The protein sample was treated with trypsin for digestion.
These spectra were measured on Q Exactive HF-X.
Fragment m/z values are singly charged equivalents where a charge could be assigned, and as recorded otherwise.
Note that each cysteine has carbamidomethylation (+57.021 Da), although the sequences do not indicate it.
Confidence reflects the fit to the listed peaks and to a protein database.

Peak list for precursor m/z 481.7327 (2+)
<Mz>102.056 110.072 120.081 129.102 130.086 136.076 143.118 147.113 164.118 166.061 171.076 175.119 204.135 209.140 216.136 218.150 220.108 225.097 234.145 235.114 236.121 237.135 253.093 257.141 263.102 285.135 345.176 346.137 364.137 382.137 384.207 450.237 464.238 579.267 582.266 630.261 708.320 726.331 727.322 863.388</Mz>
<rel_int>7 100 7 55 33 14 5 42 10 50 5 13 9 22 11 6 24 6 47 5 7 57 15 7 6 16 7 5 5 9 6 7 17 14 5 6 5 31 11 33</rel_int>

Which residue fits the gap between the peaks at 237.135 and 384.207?
The residue matching the gap of 147.072 is phenylalanine (F), residue mass 147.068.

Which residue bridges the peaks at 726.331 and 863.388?
With a residue mass of 137.059, histidine (H) matches the gap of 137.057.

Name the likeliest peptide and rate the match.
VHFDTESK [confident, 99%]

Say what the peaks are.
immonium E 102.056
immonium H 110.072
immonium F 120.081
y1-H2O 129.102
y1-NH3 130.086
y1 147.113
a2 209.140
y2-H2O 216.136
y2 234.145
b2 237.135
internal HF-CO 257.141
internal FD 263.102
internal HF 285.135
y3-H2O 345.176
b3 384.207
y4 464.238
y5 579.267
b5-H2O 582.266
y6-H2O 708.320
y6 726.331
y7 863.388

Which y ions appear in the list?
y1, y2, y4, y5, y6 and y7.

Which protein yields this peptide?
Elongation factor G, mitochondrial (Gfm1, Q07803), residues 482 to 489.

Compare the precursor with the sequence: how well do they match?
The deviation from the calculated m/z of 481.7325 is +0.3 ppm.